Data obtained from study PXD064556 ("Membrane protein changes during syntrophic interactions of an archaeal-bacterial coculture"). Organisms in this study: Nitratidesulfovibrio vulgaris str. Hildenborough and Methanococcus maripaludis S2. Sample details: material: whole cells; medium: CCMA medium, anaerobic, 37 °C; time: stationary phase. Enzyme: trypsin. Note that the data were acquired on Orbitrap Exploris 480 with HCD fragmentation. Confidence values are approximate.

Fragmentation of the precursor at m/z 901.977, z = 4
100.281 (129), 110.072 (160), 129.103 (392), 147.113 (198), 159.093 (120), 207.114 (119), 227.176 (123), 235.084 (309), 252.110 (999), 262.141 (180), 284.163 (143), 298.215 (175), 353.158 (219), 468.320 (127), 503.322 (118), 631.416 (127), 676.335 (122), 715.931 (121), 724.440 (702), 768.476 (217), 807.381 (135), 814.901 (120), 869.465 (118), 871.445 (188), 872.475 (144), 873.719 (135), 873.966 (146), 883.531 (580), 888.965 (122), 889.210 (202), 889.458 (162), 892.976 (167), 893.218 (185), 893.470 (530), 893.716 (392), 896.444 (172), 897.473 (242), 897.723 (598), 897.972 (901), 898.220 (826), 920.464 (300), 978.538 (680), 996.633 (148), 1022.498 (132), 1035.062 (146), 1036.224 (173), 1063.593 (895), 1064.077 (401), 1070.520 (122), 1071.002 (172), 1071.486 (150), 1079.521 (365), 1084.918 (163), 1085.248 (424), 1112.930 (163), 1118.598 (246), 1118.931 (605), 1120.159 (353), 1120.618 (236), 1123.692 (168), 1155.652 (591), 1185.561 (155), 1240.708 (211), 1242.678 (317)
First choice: NHTFGNVLERPFSEIWDDPNIELLHKLKDK
Chance of being right: 90%
Molecular formula: C164H250N44O48 | Calculated mass: 3603.8474 Da | Cleavages seen: 11 of 29 | Observed mass: 3603.879 Da
Identified fragments: 110.072 -> imm H | 129.103 -> y1-H2O | 147.113 -> y1 | 159.093 -> imm W | 235.084 -> b2-NH3 | 252.110 -> b2 | 262.141 -> y2 | 353.158 -> b3 | 503.322 -> y4 | 631.416 -> y5 | 715.931 -> y12-NH3²⁺ | 724.440 -> y12²⁺ | 768.476 -> y6 | 814.901 -> b14²⁺ | 871.445 -> b15²⁺ | 897.473 -> p-H2O⁴⁺ | 897.723 -> p-NH3⁴⁺ | 897.972 -> p-NH3⁴⁺ M+1 | 898.220 -> p-NH3⁴⁺ M+2 | 1071.002 -> b18-NH3²⁺ | 1079.521 -> b18²⁺ | 1084.918 -> y27³⁺ | 1085.248 -> y27³⁺ M+1 | 1118.598 -> y28³⁺ | 1118.931 -> y28³⁺ M+1 | 1123.692 -> y9
Looks chimeric with: ISTMKDMLPVLEQVAK/2 at m/z 902.00, with 676.335 -> b6 | 807.381 -> b7 | 883.531 -> y8 | 920.464 -> b8 | 1242.678 -> y11